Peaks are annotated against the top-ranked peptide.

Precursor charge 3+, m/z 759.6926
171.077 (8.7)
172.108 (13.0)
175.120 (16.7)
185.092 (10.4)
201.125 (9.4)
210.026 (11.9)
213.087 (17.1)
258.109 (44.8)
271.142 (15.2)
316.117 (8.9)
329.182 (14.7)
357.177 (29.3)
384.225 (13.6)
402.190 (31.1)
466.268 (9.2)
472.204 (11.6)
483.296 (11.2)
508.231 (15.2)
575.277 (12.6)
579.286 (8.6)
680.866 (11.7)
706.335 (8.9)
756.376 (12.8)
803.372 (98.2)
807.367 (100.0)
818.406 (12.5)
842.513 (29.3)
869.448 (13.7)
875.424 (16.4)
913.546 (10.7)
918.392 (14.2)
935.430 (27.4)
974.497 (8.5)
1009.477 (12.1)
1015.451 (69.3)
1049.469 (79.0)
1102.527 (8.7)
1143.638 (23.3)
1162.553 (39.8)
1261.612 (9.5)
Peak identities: [(175.120, "y1"), (575.277, "y5"), (803.372, "y7"), (402.190, "y7++"), (918.392, "y8"), (1015.451, "y9"), (508.231, "y9++"), (1261.612, "b12"), (756.376, "b7-NH3"), (869.448, "b8-NH3"), (579.286, "b11-NH3++"), (172.108, "a2")]
Proposed peptides:
* QAPPHIELSNSSPDPMAEAER isolated at M+1 (prob. 0.90)
Calculated monoisotopic mass: 2275.0539 Da | Intensity explained: 34% | Backbone bonds with an ion: 5 of 20 | Observed mass: 2276.056 Da (M+1 peak)

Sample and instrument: Sample species: Homo sapiens. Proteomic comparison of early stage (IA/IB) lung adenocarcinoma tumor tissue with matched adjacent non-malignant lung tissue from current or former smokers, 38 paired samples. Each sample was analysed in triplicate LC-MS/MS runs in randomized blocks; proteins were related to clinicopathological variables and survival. Protease for the digest: trypsin. The method of fragmentation was HCD.